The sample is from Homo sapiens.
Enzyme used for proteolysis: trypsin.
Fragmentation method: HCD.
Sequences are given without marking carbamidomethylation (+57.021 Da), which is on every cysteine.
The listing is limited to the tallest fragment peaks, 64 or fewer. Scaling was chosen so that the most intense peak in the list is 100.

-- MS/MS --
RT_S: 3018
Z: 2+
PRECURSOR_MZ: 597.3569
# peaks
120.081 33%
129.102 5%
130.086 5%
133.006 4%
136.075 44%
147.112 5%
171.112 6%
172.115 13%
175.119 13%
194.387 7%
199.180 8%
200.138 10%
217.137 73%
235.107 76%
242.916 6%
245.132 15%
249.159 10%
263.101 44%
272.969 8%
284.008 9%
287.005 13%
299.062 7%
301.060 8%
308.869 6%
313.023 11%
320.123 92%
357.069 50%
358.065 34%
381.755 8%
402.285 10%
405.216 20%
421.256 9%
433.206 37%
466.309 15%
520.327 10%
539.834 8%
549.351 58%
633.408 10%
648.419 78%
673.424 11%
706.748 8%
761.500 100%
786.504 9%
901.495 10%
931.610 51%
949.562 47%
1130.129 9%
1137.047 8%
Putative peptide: DFGLLVFVRK
Est. probability: 99%
Elemental formula: C58H92N14O13 | Share of listed intensity explained: 55% | Bond coverage: 8 of 9 | Source protein: DNA-dependent protein kinase catalytic subunit (PRKDC, P78527) | Protein positions: 62-71 | Protein's organism: Homo sapiens | Stretches of unproven order: V8-R9
Peak identities: imm F = 120.08 | y1-H2O = 129.10 | y1-NH3 = 130.09 | y1 = 147.11 | GL internal = 171.11 | a2 = 235.11 | b2 = 263.10 | b3 = 320.12 | y3 = 402.29 | b4 = 433.21 | y8++ = 466.31 | y9++ = 539.83 | y4 = 549.35 | y5 = 648.42 | y6 = 761.50 | y8 = 931.61